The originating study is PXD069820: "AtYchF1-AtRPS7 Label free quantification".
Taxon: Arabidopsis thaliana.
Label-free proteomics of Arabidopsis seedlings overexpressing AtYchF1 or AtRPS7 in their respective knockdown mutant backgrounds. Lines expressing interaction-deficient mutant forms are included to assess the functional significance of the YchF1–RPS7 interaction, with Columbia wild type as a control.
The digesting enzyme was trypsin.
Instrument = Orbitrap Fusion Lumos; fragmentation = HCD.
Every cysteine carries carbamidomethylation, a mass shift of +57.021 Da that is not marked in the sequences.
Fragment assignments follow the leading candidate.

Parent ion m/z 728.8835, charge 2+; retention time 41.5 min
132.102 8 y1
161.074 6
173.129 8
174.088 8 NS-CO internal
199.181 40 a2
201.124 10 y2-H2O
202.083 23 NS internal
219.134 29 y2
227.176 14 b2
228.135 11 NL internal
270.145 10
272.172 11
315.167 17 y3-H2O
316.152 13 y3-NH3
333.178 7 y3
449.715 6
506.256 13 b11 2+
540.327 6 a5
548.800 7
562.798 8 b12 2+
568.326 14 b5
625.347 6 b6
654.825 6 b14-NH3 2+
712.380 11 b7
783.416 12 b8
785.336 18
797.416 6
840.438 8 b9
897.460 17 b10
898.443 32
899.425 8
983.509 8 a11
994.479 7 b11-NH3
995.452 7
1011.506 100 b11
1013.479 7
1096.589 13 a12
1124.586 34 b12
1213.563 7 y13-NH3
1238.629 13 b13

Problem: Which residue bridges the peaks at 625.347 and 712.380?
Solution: Gap of 87.033 observed, consistent with residue mass 87.032 for serine (S).

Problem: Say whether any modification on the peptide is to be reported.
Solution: No modifications to list.

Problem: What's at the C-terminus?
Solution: Leucine or isoleucine, symbol L/I.

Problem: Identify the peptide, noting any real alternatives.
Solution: IIGFHGSAGGNLNSL - 0.99

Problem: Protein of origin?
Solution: PYK10-binding protein 1 (PBP1, O04314), residues 122 to 136; the same sequence is also encoded elsewhere (other genes: 3).